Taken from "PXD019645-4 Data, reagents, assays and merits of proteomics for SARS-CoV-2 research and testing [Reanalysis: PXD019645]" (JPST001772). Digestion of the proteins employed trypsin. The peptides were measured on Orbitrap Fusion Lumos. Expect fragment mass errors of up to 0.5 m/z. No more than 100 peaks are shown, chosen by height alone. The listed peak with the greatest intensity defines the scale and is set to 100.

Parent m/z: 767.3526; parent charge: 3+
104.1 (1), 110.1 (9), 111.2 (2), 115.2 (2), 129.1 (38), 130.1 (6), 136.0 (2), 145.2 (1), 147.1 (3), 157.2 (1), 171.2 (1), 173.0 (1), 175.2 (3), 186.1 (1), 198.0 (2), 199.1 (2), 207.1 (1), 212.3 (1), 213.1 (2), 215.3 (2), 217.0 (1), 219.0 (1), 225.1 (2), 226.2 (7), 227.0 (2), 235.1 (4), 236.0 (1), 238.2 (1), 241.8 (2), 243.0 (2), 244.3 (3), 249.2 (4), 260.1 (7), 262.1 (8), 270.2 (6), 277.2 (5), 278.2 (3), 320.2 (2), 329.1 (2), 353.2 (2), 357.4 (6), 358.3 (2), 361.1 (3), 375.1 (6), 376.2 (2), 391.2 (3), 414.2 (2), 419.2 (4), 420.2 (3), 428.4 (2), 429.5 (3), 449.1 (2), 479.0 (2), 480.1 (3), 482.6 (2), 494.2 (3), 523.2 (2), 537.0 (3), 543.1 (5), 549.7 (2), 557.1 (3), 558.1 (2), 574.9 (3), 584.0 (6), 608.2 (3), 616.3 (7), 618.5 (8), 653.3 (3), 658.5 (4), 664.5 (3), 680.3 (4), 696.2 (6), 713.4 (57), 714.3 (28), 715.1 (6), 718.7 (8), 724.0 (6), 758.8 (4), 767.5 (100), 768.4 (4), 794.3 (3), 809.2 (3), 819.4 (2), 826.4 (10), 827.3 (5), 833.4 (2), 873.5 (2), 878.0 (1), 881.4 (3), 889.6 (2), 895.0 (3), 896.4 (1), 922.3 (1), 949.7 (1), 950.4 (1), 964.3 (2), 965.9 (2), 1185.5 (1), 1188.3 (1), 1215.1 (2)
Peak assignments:
* 110.1 = immonium H
* 175.2 = y1
* 260.1 = b2
* 262.1 = y2
* 357.4 = y6++
* 375.1 = b3
* 391.2 = y3
* 616.3 = y5
* 713.4 = y6
* 714.3 = y6 iso1
* 724.0 = y19+++
* 794.3 = b14++
* 826.4 = y7
* 827.3 = y7 iso1
Proposed sequence: MKDFGSEPQMADHLPPQESR [secure, 98%]
Calculated mass: 2299.0362 Da
Error: -0.1 ppm
Cleavages seen: 9 of 19